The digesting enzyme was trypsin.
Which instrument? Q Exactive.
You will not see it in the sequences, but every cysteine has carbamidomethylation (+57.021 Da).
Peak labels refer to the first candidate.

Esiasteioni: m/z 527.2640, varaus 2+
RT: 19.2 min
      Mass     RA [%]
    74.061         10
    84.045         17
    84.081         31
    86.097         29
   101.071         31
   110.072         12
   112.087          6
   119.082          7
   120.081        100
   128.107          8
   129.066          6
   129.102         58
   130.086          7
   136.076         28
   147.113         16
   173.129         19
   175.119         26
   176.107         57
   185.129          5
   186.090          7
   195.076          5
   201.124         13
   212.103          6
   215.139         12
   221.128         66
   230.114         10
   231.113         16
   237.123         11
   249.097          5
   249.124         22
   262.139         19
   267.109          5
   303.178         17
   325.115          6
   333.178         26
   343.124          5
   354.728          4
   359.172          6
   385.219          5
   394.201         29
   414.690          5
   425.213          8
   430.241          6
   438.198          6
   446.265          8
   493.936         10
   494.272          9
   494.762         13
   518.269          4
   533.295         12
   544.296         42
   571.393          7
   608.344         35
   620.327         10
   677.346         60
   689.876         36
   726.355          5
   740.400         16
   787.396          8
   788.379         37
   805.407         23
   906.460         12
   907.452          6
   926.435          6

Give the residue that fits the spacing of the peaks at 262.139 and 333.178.
That is a gap of 71.039, so it matches alanine (A) (residue mass 71.037).

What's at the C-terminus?
K, that is, lysine.

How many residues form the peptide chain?
Residue count: 10.

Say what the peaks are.
74.061 → imm. T
84.045 → imm. Q-NH3
84.081 → imm. K-NH3
86.097 → imm. L/I
101.071 → imm. Q
120.081 → imm. F
129.102 → y1-H2O+
130.086 → y1-NH3+
147.113 → y1+
173.129 → int(SL-CO)
185.129 → int(LA)
186.090 → int(QG)
201.124 → int(SL)
212.103 → int(TQ-H2O)
221.128 → a2+
230.114 → int(TQ)
231.113 → b2-H2O+
249.124 → b2+
262.139 → y2+
333.178 → y3+
359.172 → b3-H2O+
394.201 → y8-H2O++
446.265 → y4+
533.295 → y5+
620.327 → y6+
677.346 → y7+
787.396 → y8-H2O+
788.379 → y8-NH3+
805.407 → y8+
906.460 → y9+

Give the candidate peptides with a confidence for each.
FTQGSSLADK
Assignment confidence: almost certain

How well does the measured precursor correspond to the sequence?
Since the calculated m/z is 527.2642, the error works out to -0.4 ppm.